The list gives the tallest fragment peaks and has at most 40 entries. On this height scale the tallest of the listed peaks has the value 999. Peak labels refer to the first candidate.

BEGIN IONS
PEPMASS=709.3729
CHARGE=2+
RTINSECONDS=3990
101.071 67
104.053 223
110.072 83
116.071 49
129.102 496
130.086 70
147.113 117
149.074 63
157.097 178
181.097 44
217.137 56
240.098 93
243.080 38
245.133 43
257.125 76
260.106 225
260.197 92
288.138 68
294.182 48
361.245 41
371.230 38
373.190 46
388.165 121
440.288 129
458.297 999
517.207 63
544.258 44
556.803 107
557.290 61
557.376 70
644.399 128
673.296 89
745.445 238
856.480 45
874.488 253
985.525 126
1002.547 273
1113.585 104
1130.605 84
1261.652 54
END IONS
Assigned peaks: 147.113 (y1 +K), 260.197 (y2 +L), 361.245 (y3 +T), 458.297 (y4 +P), 644.399 (y6 +SV), 745.445 (y7 +T), 874.488 (y8 +E), 1002.547 (y9 +Q), 1130.605 (y10 +Q), 1261.652 (y11 +M), 157.097 (b1 +(carb)-I), 288.138 (b2 +M), 544.258 (b4 +QQ), 673.296 (b5 +E), 130.086 (y1-NH3), 440.288 (y4-H2O), 856.480 (y8-H2O), 985.525 (y9-NH3), 1113.585 (y10-NH3), 556.803 (y10-H2O^2), 557.290 (y10-NH3^2), 129.102 (a1), 257.125 (int. QQ), 260.106 (int. MQ), 388.165 (int. MQQ), 517.207 (int. MQQE), 101.071 (imm. Q), 104.053 (imm. M)
Match: (carb)-IMQQETSVPTLK
ID confidence: very high, 99%
Modifications: carbamylation on the N-terminus; Precursor mass error: +2.1 ppm; Matched intensity: 87%; From protein: FMR1-interacting protein NUFIP2 (NUFIP2, Q7Z417); Taxon: Homo sapiens; Measured neutral mass: 1416.731 Da

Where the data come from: In terms of species, the sample is from Homo sapiens. Proteins were subjected to digestion with trypsin. The fragments were produced by HCD.